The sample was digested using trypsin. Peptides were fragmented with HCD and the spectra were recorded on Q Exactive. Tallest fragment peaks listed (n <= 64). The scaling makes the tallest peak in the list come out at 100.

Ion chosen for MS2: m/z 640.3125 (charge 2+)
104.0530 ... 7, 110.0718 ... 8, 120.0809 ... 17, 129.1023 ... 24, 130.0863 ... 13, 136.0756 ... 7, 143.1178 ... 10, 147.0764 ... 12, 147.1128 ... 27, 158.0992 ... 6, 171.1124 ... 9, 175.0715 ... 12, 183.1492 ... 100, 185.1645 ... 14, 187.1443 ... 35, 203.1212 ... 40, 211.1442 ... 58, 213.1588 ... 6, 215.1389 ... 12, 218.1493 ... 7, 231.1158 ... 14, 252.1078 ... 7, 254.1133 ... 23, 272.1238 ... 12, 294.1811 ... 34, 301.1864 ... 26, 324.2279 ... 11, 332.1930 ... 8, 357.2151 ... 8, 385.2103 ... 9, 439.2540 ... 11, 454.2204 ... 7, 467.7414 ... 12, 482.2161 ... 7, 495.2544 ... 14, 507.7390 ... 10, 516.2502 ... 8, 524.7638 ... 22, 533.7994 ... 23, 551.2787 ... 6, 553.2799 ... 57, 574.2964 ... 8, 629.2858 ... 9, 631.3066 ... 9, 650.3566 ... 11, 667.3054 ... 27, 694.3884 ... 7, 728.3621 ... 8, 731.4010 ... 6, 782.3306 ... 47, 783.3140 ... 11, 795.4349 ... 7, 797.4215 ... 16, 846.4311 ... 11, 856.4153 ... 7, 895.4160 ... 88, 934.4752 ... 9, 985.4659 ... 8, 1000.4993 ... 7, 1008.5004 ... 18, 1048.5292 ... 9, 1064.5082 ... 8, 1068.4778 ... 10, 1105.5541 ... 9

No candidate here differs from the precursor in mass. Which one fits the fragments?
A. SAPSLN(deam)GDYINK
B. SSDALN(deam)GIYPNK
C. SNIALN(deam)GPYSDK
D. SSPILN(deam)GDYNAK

D. Matched b and y ions stand at 1 for A, 4 for B, 1 for C and 13 for D.

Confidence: near certain, 99%
Peak annotations:
- y8, 895.4160
- y10++, 553.2799
- y7, 782.3306
- y6, 667.3054
- y1, 147.1128
- y1-H2O, 129.1023
- b3-H2O, 254.1133
- y9, 1008.5004
- y4, 495.2544
- y1-NH3, 130.0863
- b3, 272.1238
- a2, 147.0764
- b2, 175.0715
- PILN(deam) internal, 439.2540
- PIL internal, 324.2279
- p-H2O++, 631.3066
- b4, 385.2103
- y10, 1105.5541
- a4, 357.2151
- y3, 332.1930
- Imm-Y, 136.0756
- y2, 218.1493